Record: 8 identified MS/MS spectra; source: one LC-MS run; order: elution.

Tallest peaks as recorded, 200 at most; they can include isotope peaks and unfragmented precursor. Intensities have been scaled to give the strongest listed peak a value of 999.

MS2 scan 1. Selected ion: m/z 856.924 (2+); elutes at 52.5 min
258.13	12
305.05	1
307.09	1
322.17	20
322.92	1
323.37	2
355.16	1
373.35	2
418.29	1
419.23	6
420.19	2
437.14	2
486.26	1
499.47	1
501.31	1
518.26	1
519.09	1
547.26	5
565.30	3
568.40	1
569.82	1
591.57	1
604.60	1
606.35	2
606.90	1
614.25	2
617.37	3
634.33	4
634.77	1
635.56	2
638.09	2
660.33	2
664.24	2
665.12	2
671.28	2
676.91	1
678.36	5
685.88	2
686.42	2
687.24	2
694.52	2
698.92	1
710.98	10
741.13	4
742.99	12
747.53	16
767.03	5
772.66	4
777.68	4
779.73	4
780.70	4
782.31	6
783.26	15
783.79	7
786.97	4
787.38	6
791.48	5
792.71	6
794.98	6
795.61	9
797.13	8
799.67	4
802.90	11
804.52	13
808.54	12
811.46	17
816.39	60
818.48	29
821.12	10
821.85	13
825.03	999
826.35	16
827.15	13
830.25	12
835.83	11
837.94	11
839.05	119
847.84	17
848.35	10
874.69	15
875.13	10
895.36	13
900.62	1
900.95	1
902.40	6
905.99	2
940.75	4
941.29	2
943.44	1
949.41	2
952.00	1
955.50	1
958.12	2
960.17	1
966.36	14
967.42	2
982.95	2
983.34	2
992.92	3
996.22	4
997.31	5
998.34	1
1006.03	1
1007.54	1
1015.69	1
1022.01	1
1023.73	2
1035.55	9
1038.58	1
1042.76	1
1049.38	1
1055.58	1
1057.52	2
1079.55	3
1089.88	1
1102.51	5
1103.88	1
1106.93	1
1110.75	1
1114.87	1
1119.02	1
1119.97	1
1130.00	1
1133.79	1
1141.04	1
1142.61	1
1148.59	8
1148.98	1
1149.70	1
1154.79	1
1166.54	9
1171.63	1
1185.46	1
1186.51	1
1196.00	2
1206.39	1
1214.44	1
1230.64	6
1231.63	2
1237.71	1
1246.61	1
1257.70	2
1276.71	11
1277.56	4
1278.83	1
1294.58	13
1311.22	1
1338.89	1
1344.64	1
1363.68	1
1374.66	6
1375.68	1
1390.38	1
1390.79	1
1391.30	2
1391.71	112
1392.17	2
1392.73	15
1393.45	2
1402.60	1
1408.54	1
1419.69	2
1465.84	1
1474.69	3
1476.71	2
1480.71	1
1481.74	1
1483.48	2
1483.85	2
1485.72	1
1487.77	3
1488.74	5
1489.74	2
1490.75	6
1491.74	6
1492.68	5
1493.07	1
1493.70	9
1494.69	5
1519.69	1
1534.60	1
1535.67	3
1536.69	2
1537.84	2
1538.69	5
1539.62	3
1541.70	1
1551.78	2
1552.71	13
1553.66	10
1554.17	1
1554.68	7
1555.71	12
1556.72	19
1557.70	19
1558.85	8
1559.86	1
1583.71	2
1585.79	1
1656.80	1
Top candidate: [TMTpro]-NQSLAGC[Carbamidomethyl]LQDM[Oxidation]R, 90%
Theoretical neutral mass: 1711.8306 Da
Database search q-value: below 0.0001
Peak assignments: b10 = 1391.71; b5 = 818.48

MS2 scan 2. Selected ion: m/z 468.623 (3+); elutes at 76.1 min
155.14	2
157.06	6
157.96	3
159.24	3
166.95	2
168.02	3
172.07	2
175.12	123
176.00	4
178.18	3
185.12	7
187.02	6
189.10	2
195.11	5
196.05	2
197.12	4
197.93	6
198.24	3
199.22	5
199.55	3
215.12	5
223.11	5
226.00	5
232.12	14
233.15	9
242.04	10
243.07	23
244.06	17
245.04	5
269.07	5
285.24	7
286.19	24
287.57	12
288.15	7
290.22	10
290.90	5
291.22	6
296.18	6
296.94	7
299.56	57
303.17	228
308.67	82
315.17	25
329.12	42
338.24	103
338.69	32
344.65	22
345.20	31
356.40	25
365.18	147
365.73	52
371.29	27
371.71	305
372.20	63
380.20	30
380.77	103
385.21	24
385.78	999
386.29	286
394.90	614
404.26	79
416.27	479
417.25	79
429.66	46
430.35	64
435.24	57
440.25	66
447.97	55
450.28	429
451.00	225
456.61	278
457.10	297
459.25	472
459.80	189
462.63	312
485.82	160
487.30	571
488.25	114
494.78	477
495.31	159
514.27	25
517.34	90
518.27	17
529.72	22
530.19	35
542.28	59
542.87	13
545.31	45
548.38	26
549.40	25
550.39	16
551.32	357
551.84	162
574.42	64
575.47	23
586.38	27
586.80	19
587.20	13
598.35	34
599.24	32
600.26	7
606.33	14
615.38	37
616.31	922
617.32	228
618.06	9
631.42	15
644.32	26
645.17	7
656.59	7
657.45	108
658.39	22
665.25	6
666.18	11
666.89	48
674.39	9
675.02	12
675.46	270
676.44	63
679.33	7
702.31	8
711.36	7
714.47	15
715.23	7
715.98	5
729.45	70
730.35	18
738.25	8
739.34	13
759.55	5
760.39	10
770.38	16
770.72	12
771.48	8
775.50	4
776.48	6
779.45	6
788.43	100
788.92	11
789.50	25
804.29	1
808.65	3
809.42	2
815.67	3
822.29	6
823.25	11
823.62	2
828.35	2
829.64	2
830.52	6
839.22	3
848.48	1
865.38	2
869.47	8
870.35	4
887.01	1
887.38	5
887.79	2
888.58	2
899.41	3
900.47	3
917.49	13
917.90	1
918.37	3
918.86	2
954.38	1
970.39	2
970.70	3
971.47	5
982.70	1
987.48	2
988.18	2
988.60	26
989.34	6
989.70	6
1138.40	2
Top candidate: [TMTpro]-VIGTIEAIQR, 99%
Theoretical neutral mass: 1402.8469 Da
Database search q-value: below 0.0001
Peak assignments: b5-H2O^2 = 385.78; y5 = 616.31; b5^2 = 394.90; y4 = 487.30; y3 = 416.27; b7^2 = 494.78; b6^2 = 459.25; b6-H2O^2 = 450.28; b8^2 = 551.32; parent-H2O^3 = 462.63; b4 = 675.46; y5 isotope = 617.32; y2 = 303.17; b7-H2O^2 = 485.82; y6^2 = 365.18; y1 = 175.12; y4 isotope = 488.25; b4-H2O = 657.45; b4^2 = 338.24; b5 = 788.43; b2 = 517.34; y5^2 = 308.67; y3 isotope = 417.25; b1 = 404.26; y6 = 729.45; b3 = 574.42; b4 isotope = 676.44; b9^2 = 615.38; y5-H2O = 598.35; b7 = 988.60; y2-NH3 = 286.19; b3 isotope = 575.47; b4-H2O isotope = 658.39; y6 isotope = 730.35; b2 isotope = 518.27

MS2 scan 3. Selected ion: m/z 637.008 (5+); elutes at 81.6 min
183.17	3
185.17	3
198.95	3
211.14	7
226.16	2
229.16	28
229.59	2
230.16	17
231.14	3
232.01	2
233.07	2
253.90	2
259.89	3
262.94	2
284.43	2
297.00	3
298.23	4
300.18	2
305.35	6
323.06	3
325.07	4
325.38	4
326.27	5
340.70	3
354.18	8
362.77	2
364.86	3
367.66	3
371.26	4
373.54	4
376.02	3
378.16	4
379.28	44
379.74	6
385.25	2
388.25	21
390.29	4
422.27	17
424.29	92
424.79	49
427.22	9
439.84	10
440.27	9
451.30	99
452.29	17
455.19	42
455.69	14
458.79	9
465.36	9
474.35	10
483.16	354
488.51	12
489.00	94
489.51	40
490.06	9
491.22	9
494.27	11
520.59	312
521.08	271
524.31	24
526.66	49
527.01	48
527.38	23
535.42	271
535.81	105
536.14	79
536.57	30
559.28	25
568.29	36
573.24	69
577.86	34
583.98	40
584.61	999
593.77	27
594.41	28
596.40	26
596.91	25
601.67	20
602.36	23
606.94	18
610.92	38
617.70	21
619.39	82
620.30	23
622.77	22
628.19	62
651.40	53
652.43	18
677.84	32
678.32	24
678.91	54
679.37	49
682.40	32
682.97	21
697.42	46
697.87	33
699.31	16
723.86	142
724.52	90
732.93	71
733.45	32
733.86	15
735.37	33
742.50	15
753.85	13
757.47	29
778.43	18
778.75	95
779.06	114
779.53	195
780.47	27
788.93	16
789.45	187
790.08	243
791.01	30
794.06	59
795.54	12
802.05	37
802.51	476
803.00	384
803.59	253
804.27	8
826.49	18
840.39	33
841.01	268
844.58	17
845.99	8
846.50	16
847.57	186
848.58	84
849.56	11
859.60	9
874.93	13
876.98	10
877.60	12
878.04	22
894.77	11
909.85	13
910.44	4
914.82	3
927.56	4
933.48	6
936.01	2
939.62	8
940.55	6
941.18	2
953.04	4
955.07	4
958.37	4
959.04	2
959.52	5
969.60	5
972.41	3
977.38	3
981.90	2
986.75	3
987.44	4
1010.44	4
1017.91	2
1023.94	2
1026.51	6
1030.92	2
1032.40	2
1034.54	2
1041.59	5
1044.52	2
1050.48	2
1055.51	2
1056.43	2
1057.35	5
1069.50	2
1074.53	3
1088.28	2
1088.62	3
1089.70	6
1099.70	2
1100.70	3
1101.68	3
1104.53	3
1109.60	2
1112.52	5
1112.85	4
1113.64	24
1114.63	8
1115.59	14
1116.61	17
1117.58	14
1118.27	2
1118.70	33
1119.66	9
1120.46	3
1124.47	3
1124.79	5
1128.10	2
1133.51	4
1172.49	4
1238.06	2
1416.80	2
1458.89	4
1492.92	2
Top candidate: [TMTpro]-LLGK[TMTpro]DEVTLPLNK[TMTpro]PVTVK[TMTpro], 99%
Theoretical neutral mass: 3180.0003 Da
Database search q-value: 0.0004
Peak assignments: y9^2 = 802.51; y9^3 = 535.42; b9^2 = 789.45; y5 = 847.57; b13^3 = 779.06; y1 = 451.30; y5^2 = 424.29; y5 isotope = 848.58; b8^2 = 732.93; y3 = 651.40; y7^2 = 697.42; b5-NH3 = 1118.70; b7^2 = 682.40; y3 isotope = 652.43; y1 isotope = 452.29; b5-NH3 isotope = 1119.66

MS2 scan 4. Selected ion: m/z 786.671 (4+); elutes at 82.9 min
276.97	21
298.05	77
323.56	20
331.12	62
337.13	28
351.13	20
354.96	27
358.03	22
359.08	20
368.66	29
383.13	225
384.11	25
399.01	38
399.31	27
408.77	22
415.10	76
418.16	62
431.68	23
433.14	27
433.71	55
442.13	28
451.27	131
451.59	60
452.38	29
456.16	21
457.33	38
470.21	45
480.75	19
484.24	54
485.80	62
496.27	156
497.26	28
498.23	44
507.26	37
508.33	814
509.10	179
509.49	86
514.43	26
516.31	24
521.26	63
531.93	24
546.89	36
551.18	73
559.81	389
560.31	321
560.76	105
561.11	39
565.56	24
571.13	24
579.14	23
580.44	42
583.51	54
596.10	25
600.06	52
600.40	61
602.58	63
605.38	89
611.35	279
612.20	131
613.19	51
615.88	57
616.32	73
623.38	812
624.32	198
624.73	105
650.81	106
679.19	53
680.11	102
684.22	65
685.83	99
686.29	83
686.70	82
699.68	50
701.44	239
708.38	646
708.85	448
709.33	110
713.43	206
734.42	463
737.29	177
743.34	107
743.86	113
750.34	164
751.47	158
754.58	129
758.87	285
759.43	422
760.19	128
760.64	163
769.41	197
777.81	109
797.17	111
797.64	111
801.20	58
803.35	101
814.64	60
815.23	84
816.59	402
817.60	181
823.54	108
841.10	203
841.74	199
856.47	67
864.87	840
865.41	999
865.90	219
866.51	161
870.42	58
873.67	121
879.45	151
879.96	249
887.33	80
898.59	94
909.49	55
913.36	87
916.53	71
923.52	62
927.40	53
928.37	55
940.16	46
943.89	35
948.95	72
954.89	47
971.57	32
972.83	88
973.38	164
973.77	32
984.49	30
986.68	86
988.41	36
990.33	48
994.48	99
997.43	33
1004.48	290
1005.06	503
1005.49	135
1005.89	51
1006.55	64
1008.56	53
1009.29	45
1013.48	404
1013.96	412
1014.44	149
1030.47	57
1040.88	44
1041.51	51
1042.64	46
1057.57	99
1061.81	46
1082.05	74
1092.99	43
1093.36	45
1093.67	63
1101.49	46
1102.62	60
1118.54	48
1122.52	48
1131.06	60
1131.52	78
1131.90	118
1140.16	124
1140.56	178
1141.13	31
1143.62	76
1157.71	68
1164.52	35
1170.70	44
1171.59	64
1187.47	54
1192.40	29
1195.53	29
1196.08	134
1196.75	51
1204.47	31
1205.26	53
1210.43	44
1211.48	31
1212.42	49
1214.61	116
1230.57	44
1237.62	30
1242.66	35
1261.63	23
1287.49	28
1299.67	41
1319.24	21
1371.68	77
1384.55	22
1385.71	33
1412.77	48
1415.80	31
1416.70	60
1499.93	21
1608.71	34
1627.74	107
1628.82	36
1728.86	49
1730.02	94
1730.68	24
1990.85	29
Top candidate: [TMTpro]-LLAVDPGAEEAEQTPAEPGVELDGK[TMTpro], 99%
Theoretical neutral mass: 3142.6531 Da
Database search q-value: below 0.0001
Peak assignments: y5 = 865.41; b14^2 = 864.87; y2 = 508.33; y3 = 623.38; y11^2 = 708.38; b17^2 = 1013.96; b5 = 816.59; y8^2 = 559.81; y7-NH3 or b17-H2O^2 = 1004.48; y12^2 = 758.87; b4 = 701.44; y3 isotope = 624.32; b5 isotope = 817.60; b20^2 = 1140.56; y1 = 451.27; b13 = 1627.74; y3-H2O = 605.38; b15^2 or b6 = 913.36; b1 = 418.16; b8 = 1041.51; b14 = 1728.86; y8 = 1118.54; b9 = 1170.70; b10 = 1299.67; b13 isotope = 1628.82; y11 = 1415.80

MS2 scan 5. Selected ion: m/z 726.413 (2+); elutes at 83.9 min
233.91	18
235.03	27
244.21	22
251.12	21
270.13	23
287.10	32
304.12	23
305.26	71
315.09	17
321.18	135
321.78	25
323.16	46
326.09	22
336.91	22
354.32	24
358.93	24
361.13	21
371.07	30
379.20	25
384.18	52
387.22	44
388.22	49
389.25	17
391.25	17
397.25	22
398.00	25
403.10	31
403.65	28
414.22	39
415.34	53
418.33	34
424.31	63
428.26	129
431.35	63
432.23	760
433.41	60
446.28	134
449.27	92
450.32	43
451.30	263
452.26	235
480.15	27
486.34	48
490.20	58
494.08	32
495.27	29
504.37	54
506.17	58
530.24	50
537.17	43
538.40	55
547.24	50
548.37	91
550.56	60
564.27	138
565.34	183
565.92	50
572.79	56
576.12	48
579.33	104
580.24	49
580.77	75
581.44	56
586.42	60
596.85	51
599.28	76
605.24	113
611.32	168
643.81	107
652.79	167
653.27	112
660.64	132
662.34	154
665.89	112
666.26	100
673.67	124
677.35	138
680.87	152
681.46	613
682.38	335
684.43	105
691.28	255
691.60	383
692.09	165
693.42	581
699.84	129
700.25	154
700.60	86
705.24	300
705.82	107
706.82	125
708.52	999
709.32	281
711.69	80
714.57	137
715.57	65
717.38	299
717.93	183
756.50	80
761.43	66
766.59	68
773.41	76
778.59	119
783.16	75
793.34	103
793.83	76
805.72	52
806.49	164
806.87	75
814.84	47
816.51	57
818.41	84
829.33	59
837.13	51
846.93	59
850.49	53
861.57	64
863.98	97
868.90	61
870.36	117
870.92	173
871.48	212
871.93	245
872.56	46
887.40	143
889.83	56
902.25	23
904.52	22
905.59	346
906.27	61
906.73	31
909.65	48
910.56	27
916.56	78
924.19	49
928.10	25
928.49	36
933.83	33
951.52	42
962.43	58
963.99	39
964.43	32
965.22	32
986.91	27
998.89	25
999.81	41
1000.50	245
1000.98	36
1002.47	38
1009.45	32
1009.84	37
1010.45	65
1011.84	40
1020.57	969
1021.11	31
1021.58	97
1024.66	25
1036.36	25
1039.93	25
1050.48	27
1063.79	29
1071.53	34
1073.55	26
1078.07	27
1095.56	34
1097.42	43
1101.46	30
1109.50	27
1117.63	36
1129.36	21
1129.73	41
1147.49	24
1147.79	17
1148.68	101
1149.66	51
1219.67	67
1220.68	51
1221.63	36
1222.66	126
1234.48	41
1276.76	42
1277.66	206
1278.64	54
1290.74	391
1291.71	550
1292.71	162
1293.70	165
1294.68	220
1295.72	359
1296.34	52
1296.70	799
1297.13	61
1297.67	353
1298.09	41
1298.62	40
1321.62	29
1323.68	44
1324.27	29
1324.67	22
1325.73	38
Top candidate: [TMTpro]-FLQLVDQER, 99%
Theoretical neutral mass: 1450.8105 Da
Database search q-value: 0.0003
Peak assignments: b6 = 1020.57; y3 = 432.23; b3 = 693.42; b5 = 905.59; parent-H2O^2 = 717.38; y8 = 1000.50; b1 = 452.26; b8 = 1277.66; b2 = 565.34; b4 = 806.49; y7 = 887.40; b7 = 1148.68; a1 = 424.31; y3 isotope = 433.41; b8 isotope = 1278.64; b7 isotope = 1149.66; y4-NH3 = 530.24; y3-H2O = 414.22; y2-NH3 = 287.10; y2 = 304.12

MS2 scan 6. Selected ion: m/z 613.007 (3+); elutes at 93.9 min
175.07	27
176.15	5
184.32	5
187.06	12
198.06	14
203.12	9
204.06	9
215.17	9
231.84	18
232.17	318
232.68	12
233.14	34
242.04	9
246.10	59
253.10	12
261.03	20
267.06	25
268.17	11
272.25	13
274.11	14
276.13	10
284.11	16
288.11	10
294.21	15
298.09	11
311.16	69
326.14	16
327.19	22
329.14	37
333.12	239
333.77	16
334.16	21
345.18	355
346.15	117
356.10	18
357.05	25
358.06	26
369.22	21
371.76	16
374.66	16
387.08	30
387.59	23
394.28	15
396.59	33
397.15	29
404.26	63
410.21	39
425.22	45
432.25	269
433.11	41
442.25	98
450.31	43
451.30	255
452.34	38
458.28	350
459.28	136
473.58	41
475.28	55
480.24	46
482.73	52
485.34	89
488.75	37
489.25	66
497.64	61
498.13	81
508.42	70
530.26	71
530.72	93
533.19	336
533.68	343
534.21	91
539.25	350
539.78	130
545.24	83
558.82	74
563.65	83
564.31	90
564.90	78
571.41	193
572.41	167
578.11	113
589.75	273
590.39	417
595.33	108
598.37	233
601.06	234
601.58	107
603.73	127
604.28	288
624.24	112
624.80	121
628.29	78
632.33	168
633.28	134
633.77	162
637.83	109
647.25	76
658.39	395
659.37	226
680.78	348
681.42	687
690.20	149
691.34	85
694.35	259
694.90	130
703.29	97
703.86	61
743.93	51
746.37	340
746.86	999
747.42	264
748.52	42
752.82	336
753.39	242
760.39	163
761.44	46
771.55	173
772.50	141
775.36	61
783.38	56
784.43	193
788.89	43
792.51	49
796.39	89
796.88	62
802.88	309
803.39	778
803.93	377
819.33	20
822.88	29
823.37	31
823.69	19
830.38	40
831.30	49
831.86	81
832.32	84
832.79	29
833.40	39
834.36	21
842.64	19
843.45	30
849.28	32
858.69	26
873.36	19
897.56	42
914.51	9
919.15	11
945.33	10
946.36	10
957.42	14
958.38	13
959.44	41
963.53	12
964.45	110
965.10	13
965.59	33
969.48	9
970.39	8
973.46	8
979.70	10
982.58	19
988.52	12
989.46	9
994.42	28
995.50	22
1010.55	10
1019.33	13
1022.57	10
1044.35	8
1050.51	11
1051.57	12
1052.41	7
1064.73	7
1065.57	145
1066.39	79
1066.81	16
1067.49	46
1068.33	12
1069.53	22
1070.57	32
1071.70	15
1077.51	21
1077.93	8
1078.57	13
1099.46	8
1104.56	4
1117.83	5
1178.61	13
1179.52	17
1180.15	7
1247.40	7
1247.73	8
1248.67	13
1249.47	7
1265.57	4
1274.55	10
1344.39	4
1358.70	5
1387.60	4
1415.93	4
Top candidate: [TMTpro]-SWIGTDIQSLVSAR, 90%; else [TMTpro]-VADSDSDALSLLLGR with an M+1 precursor, 5%
More than one peptide fits the precursor and some of the fragments.
Theoretical neutral mass: 1836.0066 Da
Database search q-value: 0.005
Peak assignments, assuming the first: b7^2 = 539.25; b11^2 = 752.82; y4 = 432.25; b10-H2O^2 = 694.35; y3 = 333.12; y6 = 632.33; y7 = 760.39; b8^2 = 603.73; b6 = 964.45; b9-H2O^2 = 637.83; b10^2 = 703.29; b12^2 = 796.39; b13^2 = 832.32; y5 = 545.24; y2 = 246.10; y7 isotope = 761.44; y4 isotope = 433.11; y1 = 175.07; b7 = 1077.51

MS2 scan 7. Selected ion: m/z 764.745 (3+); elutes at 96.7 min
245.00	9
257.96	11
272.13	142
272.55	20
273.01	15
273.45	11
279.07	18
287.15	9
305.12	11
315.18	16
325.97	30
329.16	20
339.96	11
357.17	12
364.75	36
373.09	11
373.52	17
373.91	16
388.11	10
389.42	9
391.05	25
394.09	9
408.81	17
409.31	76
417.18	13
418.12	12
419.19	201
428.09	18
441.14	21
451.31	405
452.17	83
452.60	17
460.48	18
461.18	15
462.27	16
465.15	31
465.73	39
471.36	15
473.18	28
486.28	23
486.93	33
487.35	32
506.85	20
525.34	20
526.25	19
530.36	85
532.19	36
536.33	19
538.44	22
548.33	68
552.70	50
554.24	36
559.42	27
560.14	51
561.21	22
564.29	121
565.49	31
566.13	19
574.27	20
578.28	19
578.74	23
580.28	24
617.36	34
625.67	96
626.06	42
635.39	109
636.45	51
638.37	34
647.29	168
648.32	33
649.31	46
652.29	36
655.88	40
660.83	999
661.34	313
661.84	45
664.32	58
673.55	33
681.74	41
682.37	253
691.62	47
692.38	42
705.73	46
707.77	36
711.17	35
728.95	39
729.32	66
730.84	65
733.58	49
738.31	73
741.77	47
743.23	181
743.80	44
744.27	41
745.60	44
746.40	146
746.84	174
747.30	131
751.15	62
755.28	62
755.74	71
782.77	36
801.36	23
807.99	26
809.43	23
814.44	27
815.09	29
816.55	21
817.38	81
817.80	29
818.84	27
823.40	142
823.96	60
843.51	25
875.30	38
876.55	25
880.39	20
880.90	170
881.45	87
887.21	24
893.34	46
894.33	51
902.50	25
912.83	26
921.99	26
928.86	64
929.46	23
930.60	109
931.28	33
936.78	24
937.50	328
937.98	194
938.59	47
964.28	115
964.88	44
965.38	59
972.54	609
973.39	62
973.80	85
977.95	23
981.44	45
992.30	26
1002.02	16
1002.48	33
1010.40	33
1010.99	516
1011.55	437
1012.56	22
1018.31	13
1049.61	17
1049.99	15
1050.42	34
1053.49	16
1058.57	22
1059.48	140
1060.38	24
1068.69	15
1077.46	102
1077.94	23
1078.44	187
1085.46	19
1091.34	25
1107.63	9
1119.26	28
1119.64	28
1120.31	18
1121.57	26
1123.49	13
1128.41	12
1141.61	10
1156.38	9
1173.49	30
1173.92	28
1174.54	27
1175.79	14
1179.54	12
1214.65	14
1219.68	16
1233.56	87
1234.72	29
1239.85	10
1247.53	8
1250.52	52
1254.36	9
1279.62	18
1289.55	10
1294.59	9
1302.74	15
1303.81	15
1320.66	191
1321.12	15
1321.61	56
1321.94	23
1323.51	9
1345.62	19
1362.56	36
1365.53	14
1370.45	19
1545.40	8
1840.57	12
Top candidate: [TMTpro]-GVLTAALENM[Oxidation]PEVDLFPR, 99%
Theoretical neutral mass: 2291.2156 Da
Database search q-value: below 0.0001
Peak assignments: b10^2 = 660.83; y8 = 972.54; b16^2 = 1010.99; b15^2 = 937.50; y3 = 419.19; b10 = 1320.66; b14^2 = 880.90; y5 = 647.29; y6 or b5 = 746.40; b13^2 = 823.40; y2 = 272.13; b17^2 or b8 = 1059.48; b7 = 930.60; y10 = 1233.56; b8^2 = 530.36; b6 = 817.38; y12^2 = 738.31; y8 isotope = 973.39; y11^2 = 681.74; y11 = 1362.56; y4 = 532.19; y10^2 = 617.36; y5 isotope = 648.32; y10 isotope = 1234.72; y9 = 1119.64; y14^2 = 809.43

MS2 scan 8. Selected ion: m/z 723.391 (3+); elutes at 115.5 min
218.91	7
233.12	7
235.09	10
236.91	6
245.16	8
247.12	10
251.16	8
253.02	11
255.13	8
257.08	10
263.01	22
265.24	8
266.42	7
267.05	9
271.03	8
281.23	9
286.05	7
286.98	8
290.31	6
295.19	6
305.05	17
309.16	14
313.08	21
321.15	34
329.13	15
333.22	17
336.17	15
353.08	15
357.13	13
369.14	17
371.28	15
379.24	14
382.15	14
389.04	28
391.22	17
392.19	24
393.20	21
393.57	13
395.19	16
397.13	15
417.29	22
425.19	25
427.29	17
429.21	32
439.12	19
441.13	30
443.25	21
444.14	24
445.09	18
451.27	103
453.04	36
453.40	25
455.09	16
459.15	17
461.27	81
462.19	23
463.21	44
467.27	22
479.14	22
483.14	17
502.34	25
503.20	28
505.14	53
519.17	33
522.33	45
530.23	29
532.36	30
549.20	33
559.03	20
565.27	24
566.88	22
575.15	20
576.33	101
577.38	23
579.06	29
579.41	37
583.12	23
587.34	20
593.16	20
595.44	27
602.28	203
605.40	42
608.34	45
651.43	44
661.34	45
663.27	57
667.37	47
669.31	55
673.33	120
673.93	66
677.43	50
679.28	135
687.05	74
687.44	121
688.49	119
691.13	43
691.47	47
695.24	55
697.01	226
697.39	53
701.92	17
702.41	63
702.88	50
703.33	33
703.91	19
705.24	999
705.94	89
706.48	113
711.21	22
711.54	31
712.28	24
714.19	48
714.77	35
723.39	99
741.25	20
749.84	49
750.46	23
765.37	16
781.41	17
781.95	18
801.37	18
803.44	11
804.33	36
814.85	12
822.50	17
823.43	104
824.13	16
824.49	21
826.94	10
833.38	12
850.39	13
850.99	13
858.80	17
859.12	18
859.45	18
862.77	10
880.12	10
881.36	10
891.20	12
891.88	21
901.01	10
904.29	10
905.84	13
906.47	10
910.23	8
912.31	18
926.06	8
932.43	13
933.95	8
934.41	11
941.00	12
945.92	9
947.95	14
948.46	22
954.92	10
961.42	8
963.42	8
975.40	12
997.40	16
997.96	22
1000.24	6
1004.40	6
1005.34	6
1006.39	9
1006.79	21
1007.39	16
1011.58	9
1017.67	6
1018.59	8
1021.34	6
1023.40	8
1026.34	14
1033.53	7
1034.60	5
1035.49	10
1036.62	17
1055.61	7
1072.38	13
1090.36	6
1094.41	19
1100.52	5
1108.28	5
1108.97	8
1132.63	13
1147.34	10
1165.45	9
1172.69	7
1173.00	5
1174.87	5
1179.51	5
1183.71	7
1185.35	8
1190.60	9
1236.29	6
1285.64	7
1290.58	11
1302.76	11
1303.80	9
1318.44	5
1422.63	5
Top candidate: [TMTpro]-GEITVQAENVTDYGIVR, 90%
Theoretical neutral mass: 2167.1446 Da
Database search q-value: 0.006
Peak assignments: b4 = 705.24; b4-H2O = 687.44; b10^2 = 673.33; y7 = 823.43; a3 = 576.33; a2 = 463.21; b5 = 804.33

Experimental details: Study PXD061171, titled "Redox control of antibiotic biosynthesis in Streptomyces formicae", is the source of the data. organism=Streptomyces formicae. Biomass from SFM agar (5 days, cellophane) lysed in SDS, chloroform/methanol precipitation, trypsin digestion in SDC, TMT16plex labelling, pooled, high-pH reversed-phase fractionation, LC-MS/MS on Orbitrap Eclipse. Sample conditions: material: whole-cell biomass; medium: SFM agar; time: 5 days growth. The sample was digested using trypsin. The measurements used Orbitrap Eclipse as the mass spectrometer and CID for fragmentation. MS2 resolution: low (0.5 m/z tolerance).